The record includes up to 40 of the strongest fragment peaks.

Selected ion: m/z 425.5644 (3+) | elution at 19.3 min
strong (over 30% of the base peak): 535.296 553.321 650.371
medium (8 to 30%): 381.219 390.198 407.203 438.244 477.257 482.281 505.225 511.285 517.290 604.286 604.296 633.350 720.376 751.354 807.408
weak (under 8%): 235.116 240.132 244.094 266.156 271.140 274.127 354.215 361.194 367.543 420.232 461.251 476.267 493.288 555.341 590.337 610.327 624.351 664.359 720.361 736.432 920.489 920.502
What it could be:
1. ASPVLSGGAPGPHK (90%)
Elemental formula: C56H91N17O17 | Mass error: -5.1 ppm | Matched intensity: 27% | Bond coverage: 6 of 13 | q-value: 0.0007 | Taxon: Caulobacter vibrioides | Precursor neutral mass: 1273.671 Da | Peptide ends: one end was not made by the enzyme | Order not fixed by the main ion series: A1-V4, G7-A9, P12-K14
Annotation: [(381.219, "y3"), (420.232, "y4-H2O"), (438.244, "y4"), (511.285, "int. PVLSGG"), (535.296, "y5"), (720.376, "y8"), (807.408, "y9"), (920.489, "y10")]

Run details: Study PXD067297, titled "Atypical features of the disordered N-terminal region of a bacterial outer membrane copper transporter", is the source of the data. organism=Caulobacter vibrioides NA1000. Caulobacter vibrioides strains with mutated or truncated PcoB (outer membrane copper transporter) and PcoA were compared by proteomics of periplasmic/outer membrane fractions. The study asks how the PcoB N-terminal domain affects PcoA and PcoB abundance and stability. The sample: strain: NA1000; medium: PYE. The enzyme used for digestion was trypsin. For these measurements the instrument was timsTOF Pro.